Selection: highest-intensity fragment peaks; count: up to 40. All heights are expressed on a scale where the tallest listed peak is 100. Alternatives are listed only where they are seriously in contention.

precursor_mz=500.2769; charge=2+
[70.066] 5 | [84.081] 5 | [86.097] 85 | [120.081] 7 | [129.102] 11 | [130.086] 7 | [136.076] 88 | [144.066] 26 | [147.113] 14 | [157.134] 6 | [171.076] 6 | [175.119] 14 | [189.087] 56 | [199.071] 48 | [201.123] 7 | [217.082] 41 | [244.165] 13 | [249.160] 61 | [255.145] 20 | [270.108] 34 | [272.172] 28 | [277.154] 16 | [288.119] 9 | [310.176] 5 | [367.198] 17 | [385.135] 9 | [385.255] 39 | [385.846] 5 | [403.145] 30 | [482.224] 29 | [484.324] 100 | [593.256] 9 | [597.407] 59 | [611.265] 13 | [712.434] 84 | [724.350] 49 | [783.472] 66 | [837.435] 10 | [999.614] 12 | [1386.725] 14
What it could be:
1. DTADIVLPR (very strong)
Modified residues: none | Elemental formula: C43H74N12O15 | Precursor error: -0.4 ppm | Share of listed intensity explained: 63% | Cleavages seen: 7 of 8 | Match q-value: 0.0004 | Precursor neutral mass: 998.539 Da | Residues the ladder does not order: D1-T2
Annotation:
175.12,y1
272.17,y2
385.26,y3
484.32,y4
597.41,y5
712.43,y6
783.47,y7
217.08,b2
288.12,b3
403.15,b4
255.15,y2-NH3
199.07,b2-H2O
270.11,b3-H2O
385.14,b4-H2O
189.09,a2
70.07,immonium P
86.10,immonium L/I

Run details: Material from Nitrososphaera viennensis EN76 was analysed. The sample: strain: EN76; material: membrane fraction; medium: freshwater medium with ammonium chloride and pyruvate; setting: continuous bioreactor culture; extract: n-dodecyl-beta-D-maltoside solubilised membrane proteins, gel bands. Peptides were produced with trypsin as the protease. What were the spectra measured on? Q Exactive HF. Fragments with a clear isotope pattern were recalculated as singly charged ions.